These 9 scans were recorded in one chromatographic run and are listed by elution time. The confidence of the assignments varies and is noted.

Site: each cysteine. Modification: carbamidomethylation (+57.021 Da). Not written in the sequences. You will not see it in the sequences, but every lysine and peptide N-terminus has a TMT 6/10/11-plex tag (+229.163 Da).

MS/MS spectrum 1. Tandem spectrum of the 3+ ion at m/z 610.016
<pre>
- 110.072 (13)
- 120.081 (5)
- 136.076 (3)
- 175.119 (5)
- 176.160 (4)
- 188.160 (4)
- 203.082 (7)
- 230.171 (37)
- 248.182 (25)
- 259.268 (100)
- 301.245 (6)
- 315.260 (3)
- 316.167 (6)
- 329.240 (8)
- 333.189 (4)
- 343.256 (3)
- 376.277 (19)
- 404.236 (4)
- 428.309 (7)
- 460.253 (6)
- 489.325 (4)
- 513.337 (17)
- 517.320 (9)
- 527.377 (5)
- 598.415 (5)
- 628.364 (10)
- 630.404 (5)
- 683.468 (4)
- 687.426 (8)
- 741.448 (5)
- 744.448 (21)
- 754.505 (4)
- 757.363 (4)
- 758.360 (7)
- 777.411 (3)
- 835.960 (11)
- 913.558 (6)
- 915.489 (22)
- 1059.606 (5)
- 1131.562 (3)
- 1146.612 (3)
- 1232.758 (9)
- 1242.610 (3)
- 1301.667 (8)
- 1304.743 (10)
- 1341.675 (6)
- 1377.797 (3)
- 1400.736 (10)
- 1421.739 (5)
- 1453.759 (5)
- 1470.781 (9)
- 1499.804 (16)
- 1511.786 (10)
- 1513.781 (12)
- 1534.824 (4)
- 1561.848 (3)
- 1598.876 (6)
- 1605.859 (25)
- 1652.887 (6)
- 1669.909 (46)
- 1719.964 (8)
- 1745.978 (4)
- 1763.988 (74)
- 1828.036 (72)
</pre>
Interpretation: no reliable match

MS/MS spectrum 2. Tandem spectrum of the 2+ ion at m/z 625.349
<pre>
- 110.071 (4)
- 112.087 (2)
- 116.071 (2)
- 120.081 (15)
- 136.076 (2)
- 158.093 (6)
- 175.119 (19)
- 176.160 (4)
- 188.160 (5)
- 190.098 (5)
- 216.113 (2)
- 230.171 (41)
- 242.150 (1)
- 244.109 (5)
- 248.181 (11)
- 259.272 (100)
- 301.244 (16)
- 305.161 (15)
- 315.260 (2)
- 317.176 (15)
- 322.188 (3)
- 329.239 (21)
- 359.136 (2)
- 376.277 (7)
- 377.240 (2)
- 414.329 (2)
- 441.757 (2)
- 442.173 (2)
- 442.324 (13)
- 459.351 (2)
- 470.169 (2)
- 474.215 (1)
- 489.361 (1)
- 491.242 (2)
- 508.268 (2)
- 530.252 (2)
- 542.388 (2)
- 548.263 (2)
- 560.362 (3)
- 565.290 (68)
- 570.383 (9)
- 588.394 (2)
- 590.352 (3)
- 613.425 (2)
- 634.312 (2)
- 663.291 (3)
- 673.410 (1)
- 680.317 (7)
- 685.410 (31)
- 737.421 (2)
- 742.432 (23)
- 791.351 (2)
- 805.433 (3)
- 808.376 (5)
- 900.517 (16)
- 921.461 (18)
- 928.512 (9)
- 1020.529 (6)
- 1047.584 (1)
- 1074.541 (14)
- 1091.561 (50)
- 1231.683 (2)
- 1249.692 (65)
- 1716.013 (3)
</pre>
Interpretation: VLQN(deam)GWFR (prob. 99%)
Mods: deamidation on N4; Formula: C56[13C]4H89N14[15N]O14; Calculated monoisotopic mass: 1248.6818 Da; Bonds covered: 7 of 7; Organism: Bacillus subtilis
Peak identities:
- y4, 565.290
- precursor, 1249.692
- cleaved tag, 230.171
- b4, 685.410
- b5, 742.432
- b1, 329.239
- y1, 175.119
- y7, 921.461
- a6, 900.517
- a1, 301.244
- y2-NH3, 305.161
- immonium F, 120.081
- b2, 442.324
- b6, 928.512
- b3, 570.383
- y5, 680.317
- y1-NH3, 158.093
- y6, 808.376
- internal GW, 244.109
- y2, 322.188
- y5-NH3, 663.291
- y4-NH3, 548.263
- a3, 542.388
- y6-NH3, 791.351
- immonium R-NH3, 112.087
- y3, 508.268
- y3-NH3, 491.242
- internal N(deam)GW, 359.136
- a2, 414.329
- internal GW-CO, 216.113
- internal LQ, 242.150

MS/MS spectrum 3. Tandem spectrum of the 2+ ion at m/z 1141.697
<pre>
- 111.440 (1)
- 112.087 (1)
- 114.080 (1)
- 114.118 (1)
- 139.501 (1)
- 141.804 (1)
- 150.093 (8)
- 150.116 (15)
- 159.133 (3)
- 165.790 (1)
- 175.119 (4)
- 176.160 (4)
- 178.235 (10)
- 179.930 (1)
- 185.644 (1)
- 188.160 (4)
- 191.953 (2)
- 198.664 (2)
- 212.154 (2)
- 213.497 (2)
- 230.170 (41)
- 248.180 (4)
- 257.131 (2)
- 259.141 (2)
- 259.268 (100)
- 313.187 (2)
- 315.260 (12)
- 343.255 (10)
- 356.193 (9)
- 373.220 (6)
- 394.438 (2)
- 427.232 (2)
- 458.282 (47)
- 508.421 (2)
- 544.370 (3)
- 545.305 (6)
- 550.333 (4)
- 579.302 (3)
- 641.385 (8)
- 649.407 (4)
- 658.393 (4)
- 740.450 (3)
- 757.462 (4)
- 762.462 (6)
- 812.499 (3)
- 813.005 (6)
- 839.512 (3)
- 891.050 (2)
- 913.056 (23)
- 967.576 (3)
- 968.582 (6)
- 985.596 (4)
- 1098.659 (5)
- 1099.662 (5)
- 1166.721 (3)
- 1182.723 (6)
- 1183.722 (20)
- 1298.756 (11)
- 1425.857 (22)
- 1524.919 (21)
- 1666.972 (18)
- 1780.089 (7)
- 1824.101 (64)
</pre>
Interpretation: IDPAKDVVQ(deam)VVITAPTR isolated at M+1 (prob. 85%) or IDPAKDVVQVVITAPTR isolated at M+2 (prob. 5%)
Mods: deamidation on Q9; Formula: C97[13C]8H179N23[15N]2O30; Calculated monoisotopic mass: 2280.3459 Da; Bonds covered: 10 of 16; Organism: Bacillus subtilis
Peak identities (first sequence):
- y15, 1824.101
- b2, 458.282
- cleaved tag, 230.170
- b9, 1425.857
- b10, 1524.919
- y11, 1183.722
- a1, 315.260
- y12, 1298.756
- b1, 343.255
- y3-NH3, 356.193
- internal DPAK, 641.385
- b11 2+ iso1, 813.005
- y5, 545.305
- y9-H2O iso1, 968.582
- y3, 373.220
- b6 iso1, 1099.662
- b6, 1098.659
- y7, 757.462
- y6, 658.393
- y1, 175.119
- y7-NH3, 740.450
- y9-H2O, 967.576
- y8-NH3, 839.512
- b11 2+, 812.499
- y4-NH3, 427.232
- y2-NH3, 259.141
- immonium R-NH3, 112.087

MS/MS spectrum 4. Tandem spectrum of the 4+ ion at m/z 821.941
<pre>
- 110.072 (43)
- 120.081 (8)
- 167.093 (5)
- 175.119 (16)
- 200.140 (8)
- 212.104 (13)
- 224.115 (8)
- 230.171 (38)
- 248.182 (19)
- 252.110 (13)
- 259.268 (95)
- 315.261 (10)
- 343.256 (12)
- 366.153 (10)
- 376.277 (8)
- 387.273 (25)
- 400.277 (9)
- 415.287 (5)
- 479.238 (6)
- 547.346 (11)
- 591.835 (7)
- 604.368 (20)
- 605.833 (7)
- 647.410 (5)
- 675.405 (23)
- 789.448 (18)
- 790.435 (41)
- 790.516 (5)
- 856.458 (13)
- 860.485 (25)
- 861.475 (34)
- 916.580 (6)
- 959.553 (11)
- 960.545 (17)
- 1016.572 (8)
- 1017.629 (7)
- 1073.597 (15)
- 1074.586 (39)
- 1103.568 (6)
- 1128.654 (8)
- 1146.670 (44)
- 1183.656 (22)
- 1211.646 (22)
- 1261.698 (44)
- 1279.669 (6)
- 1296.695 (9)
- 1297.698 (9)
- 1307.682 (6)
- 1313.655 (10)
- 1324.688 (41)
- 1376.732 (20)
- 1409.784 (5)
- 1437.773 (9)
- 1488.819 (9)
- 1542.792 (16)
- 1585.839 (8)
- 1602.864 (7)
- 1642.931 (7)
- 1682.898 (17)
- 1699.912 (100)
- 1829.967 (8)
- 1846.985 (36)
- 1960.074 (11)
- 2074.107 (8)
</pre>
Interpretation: IGFGANAVGGHNLFPNLNDETGKDLVR isolated at M+1 (prob. 85%)
Mods: only the fixed ones; Formula: C140[13C]8H233N39[15N]2O43; Calculated monoisotopic mass: 3282.7515 Da; Bonds covered: 22 of 26; Organism: Bacillus subtilis
Peak identities:
- y13, 1699.912
- y8, 1146.670
- y9, 1261.698
- immonium H, 110.072
- b12, 1324.688
- cleaved tag, 230.171
- y14, 1846.985
- b7, 860.485
- y3, 387.273
- b5, 675.405
- b4, 604.368
- b6, 789.448
- y13-NH3, 1682.898
- y1, 175.119
- b10, 1073.597
- internal HN, 252.110
- internal PN, 212.104
- b1, 343.256
- b3, 547.346
- b8, 959.553
- y15, 1960.074
- internal GGHN, 366.153
- a1, 315.261
- b13, 1437.773
- y11, 1488.819
- b2, 400.277
- y14-NH3, 1829.967
- y12-NH3, 1585.839
- y16, 2074.107
- internal HN-CO, 224.115
- immonium F, 120.081
- b9, 1016.572
- y8-H2O, 1128.654
- y7, 1017.629
- y12, 1602.864
- b11 2+, 605.833
- b12-NH3, 1307.682
- y6, 916.580
- a5, 647.410
- a13, 1409.784
- internal GK, 415.287

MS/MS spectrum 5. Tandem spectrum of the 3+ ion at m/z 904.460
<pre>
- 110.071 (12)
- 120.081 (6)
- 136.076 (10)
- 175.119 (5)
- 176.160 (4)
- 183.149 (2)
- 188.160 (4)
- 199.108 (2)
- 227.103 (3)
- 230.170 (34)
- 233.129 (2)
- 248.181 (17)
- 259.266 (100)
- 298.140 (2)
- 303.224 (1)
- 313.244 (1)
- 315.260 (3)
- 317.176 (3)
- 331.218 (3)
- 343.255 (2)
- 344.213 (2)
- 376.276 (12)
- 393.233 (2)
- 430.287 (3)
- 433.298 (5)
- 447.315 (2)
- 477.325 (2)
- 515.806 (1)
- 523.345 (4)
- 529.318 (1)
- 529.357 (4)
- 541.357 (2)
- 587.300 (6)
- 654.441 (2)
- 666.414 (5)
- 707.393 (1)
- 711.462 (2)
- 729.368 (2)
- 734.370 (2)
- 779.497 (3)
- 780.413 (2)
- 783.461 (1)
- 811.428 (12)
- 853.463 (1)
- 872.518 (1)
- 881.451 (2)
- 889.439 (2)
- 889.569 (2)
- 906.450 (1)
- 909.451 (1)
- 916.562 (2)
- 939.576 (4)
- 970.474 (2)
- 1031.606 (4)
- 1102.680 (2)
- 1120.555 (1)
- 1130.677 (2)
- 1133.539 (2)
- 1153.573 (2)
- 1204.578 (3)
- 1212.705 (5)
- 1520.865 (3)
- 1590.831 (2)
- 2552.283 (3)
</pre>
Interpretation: NAGDFTAVDYSGKN(deam)FWFGVR isolated at M+1 (prob. 80%)
Peak identities:
- cleaved tag, 230.170
- y6, 811.428
- immonium Y, 136.076
- immonium F, 120.081
- b4, 587.300
- y1, 175.119
- y11, 1590.831
- b1, 344.213
- b5, 734.370
- b9, 1120.555
- b7, 906.450

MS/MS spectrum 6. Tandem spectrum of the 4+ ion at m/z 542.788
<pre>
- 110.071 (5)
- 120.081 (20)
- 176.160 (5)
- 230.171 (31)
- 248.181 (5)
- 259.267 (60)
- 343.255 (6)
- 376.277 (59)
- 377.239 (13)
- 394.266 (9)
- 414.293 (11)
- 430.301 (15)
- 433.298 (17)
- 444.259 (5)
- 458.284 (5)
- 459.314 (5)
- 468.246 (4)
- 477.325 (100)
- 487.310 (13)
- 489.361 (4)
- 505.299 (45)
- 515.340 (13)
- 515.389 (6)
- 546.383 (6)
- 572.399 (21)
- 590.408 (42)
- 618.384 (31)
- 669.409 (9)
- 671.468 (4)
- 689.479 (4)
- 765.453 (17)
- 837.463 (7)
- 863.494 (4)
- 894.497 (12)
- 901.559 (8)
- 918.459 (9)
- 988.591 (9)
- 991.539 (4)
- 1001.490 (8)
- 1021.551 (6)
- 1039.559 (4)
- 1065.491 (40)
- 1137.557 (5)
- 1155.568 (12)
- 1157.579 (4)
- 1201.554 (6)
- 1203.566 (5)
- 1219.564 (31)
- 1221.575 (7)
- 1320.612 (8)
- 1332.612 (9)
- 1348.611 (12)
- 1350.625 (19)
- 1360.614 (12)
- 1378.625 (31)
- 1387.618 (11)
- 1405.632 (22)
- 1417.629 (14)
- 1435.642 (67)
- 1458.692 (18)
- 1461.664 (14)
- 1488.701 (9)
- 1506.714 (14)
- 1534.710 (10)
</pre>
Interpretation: FQLFEM(ox)PSETVLTK with an aluminium ion in place of three protons (+23.958 Da) (unlocalised) (prob. 90%)
Organism: Bacillus subtilis
Peak identities:
- y2, 477.325
- y1, 376.277
- b2, 505.299
- y3, 590.408
- b6, 1065.491
- b3, 618.384
- cleaved tag, 230.171
- b9, 1378.625
- y3-H2O, 572.399
- immonium F, 120.081
- a9, 1350.625
- b4, 765.453
- b10-H2O, 1461.664
- b1, 377.239
- b9-H2O, 1360.614
- b5, 918.459
- y7-H2O, 988.591
- b6-CH4SO, 1001.490
- y6-H2O, 901.559
- y2-H2O, 459.314
- y4, 689.479
- y4-H2O, 671.468

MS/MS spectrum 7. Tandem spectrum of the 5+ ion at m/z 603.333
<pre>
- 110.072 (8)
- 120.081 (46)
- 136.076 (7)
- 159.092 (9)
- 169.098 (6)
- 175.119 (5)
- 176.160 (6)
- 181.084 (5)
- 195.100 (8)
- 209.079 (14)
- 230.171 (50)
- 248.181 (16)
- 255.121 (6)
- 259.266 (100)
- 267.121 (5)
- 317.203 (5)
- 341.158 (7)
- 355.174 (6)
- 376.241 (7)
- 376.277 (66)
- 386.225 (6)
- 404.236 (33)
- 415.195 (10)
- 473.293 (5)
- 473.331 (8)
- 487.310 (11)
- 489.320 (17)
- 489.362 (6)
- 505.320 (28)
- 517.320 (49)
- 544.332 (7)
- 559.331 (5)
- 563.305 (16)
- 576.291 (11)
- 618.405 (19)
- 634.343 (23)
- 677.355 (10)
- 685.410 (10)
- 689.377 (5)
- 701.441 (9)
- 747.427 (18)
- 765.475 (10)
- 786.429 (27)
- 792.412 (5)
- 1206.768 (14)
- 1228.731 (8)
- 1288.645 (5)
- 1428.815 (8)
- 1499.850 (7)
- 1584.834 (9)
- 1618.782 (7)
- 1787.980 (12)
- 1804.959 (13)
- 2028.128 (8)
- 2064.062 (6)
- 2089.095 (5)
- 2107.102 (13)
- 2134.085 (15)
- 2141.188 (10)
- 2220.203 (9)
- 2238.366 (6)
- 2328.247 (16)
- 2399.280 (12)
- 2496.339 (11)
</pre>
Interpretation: unknown

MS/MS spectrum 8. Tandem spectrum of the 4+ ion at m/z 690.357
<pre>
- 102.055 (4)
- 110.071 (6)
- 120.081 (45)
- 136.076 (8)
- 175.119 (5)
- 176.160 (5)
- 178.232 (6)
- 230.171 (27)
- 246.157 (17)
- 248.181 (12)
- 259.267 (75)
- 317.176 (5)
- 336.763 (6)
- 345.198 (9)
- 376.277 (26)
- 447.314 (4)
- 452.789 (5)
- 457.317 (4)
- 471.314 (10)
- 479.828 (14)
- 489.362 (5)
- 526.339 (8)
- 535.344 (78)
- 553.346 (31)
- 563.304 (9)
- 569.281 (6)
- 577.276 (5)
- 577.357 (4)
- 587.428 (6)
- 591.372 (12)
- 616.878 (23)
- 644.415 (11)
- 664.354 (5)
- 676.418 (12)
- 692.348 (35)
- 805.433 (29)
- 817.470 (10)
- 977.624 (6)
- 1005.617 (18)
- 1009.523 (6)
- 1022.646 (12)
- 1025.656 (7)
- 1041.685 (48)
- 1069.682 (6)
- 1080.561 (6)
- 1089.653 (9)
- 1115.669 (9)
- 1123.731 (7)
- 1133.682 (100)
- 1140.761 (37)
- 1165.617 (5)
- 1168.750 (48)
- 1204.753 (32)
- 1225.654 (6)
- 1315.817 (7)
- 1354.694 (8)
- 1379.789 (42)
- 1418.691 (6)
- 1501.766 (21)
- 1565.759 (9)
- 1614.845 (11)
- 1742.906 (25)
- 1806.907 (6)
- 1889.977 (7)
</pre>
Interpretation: N(deam)AFELFGALFETM(ox)KDAHDAR (prob. 99%)
Mods: deamidation on N1 and oxidation on M13; Formula: C118[13C]8H190N28[15N]2O37S; Calculated monoisotopic mass: 2757.3838 Da; Bonds covered: 12 of 19; Organism: Bacillus subtilis
Peak identities:
- immonium F, 120.081
- b4, 692.348
- b5, 805.433
- cleaved tag, 230.171
- y14-CH4SO, 1742.906
- y11-CH4SO, 1501.766
- y2, 246.157
- y12-CH4SO, 1614.845
- b1, 345.198
- y11, 1565.759
- b3, 563.304
- y10-CH4SO, 1354.694
- y15-CH4SO, 1889.977
- y5, 569.281
- y9-CH4SO, 1225.654
- immonium H, 110.071
- y14, 1806.907
- b8, 1080.561
- b7, 1009.523
- y10, 1418.691
- y1, 175.119
- a4, 664.354
- immonium E, 102.055

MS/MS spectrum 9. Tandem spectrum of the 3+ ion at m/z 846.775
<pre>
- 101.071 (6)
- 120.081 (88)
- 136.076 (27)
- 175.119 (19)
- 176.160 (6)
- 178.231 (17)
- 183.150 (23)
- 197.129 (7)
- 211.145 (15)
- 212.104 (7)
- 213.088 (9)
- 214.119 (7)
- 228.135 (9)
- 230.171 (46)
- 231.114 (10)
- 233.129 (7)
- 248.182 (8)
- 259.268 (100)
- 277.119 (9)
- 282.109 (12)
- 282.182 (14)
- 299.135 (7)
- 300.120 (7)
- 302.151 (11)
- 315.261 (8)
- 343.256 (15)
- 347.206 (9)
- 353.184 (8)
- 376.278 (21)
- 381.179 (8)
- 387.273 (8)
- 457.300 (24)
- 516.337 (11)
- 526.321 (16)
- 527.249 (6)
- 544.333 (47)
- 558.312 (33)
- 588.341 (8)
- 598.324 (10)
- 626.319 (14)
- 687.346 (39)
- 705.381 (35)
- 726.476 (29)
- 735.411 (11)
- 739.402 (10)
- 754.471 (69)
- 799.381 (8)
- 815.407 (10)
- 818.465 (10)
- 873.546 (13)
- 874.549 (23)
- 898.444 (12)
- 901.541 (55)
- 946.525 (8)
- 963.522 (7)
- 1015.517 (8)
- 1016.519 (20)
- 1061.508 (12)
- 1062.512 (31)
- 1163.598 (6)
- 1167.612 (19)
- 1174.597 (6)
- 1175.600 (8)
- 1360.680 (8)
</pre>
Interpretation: QVMFIDM(ox)LFPYELYDVIR isolated at M+1 (prob. 45%)
Peak identities:
- immonium F, 120.081
- cleaved tag, 230.171
- y11-H2O 2+, 705.381
- immonium Y, 136.076
- b2, 457.300
- y9, 1167.612
- y1, 175.119
- b4, 735.411
- b3, 588.341
- y3, 387.273
- b6, 963.522
- immonium Q, 101.071

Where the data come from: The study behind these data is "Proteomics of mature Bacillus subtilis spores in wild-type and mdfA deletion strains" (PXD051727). Taxonomy: Bacillus subtilis PY79. The proteins had been digested by trypsin. The mass spectrometer was Orbitrap Fusion.